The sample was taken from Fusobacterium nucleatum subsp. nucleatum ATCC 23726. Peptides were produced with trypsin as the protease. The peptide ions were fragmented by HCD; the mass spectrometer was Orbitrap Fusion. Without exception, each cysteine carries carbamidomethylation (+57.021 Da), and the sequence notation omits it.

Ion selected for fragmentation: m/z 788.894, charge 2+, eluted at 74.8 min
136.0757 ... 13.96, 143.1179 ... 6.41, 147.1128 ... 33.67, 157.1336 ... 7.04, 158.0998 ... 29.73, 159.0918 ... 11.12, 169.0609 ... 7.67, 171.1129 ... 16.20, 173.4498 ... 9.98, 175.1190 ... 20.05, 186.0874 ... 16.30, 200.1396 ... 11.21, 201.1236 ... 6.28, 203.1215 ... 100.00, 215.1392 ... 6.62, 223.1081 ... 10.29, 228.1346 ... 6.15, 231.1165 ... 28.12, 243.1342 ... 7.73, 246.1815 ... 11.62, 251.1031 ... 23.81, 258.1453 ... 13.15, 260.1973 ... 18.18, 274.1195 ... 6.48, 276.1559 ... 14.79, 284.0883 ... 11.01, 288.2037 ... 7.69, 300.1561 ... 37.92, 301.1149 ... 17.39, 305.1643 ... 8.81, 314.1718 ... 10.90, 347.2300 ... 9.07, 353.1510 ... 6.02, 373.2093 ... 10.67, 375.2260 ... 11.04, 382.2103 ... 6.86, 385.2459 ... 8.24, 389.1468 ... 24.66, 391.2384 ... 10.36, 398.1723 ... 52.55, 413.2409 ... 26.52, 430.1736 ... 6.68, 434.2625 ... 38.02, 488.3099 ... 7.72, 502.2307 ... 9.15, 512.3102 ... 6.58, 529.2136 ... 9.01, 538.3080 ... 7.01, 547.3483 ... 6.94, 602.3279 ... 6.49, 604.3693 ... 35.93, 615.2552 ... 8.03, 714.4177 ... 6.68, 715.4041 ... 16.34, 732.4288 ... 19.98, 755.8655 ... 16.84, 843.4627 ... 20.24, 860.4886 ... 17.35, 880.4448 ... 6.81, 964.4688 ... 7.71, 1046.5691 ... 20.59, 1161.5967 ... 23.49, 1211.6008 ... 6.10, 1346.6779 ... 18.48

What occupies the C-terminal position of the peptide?
Lysine (K).

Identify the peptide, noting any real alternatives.
1) MVGQDWQQGISTVK [99%]

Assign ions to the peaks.
y1 at 147.11 | y2 at 246.18 | y3 at 347.23 | y4 at 434.26 | y5 at 547.35 | y6 at 604.37 | y7 at 732.43 | y8 at 860.49 | y9 at 1046.57 | y10 at 1161.60 | y12 at 1346.68 | b2 at 231.12 | y7-H2O at 714.42 | y7-NH3 at 715.40 | y8-NH3 at 843.46 | a2 at 203.12 | int. GI-CO at 143.12 | int. GI at 171.11 | int. GQ at 186.09 | int. IS at 201.12 | int. GIS at 258.15 | int. GQD at 301.11 | int. QDW at 430.17 | imm W at 159.09

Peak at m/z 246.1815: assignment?
m/z 246.1815 corresponds to y2, i.e. the last 2 residues (VK), charge 1+.